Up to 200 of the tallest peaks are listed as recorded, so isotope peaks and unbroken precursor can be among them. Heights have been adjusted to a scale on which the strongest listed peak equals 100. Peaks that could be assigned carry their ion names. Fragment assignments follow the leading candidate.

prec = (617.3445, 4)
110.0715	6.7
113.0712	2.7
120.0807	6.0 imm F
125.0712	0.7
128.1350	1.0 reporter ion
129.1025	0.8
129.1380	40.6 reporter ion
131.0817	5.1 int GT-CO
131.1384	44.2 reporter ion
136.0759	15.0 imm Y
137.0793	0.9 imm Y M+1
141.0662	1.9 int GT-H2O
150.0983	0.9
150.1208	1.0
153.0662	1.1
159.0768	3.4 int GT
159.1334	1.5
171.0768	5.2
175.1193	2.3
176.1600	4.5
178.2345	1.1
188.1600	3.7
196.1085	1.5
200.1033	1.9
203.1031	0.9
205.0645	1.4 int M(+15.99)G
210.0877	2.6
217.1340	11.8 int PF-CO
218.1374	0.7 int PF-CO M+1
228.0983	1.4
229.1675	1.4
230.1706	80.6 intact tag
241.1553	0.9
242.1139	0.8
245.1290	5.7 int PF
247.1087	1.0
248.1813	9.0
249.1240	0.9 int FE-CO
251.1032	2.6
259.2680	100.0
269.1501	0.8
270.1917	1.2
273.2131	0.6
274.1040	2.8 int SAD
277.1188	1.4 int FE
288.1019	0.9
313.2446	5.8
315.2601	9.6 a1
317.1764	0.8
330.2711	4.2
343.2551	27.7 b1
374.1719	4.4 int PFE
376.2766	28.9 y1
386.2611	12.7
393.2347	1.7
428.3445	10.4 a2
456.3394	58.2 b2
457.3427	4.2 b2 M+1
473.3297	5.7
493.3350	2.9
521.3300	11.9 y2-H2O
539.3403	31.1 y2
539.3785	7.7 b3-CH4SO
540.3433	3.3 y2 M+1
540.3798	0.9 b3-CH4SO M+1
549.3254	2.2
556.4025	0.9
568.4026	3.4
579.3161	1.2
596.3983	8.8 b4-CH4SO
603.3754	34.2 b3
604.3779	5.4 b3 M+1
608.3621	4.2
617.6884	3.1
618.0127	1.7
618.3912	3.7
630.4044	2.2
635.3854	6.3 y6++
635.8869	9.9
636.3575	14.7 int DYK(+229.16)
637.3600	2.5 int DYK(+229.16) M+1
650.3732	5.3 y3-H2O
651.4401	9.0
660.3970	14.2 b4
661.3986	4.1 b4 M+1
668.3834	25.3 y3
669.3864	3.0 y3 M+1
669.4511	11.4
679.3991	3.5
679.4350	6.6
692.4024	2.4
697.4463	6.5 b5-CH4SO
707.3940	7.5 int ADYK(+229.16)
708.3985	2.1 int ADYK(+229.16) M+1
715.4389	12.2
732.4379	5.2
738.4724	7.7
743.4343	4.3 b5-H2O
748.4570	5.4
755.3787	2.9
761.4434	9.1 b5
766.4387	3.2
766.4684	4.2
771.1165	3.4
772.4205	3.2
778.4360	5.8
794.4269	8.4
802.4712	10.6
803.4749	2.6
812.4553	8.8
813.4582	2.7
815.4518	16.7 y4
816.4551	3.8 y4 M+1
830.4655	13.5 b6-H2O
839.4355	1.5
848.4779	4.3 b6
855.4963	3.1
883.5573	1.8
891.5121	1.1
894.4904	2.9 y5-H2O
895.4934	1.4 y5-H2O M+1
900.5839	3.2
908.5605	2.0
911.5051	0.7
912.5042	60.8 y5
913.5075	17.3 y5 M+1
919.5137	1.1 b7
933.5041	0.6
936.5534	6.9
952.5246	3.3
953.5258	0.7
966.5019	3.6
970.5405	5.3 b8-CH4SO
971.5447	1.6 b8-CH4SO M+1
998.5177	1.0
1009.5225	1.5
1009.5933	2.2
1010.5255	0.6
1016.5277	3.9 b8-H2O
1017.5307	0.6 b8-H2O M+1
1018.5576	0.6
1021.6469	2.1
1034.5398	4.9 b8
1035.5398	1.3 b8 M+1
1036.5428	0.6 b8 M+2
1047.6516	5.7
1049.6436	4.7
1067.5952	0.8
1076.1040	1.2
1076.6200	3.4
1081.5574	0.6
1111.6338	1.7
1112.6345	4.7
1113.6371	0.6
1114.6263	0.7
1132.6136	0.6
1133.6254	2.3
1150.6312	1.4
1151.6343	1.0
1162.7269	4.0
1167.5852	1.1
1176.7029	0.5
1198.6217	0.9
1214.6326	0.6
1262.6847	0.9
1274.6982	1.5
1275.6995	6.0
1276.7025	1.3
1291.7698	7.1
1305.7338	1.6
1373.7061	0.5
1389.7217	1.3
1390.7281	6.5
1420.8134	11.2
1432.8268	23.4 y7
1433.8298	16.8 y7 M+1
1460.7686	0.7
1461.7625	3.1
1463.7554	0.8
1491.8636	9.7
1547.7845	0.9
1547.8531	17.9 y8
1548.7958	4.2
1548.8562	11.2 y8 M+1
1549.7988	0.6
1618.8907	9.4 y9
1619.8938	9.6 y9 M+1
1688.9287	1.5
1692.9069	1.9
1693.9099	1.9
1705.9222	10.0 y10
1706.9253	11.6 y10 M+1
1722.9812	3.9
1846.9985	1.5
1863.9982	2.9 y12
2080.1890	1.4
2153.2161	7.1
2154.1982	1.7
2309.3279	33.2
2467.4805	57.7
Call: (+229.16)-LIM(+15.99)GTSADYK(+229.16)PFEYK(+229.16)
Estimated confidence: 99%
Competing matches: nothing close
Modified residues: a TMT 6/10/11-plex tag on the N-terminus, oxidation on M3, a TMT 6/10/11-plex tag on K10 and a TMT 6/10/11-plex tag on K15
Error: +0.2 ppm
Explained intensity: 58%
From protein: Arginine-binding extracellular protein ArtP (artP, P54535)
Residues: 34-48
Protein's organism: Bacillus subtilis
Measured neutral mass: 2465.349 Da
Stretches of unproven order: none

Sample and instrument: Origin (species): Bacillus subtilis PY79. Sample conditions: strain: PY79; material: mature spores; extract: high pH reversed-phase peptide fraction; fraction: 6. The protease here was trypsin. MS/MS acquired on Orbitrap Fusion.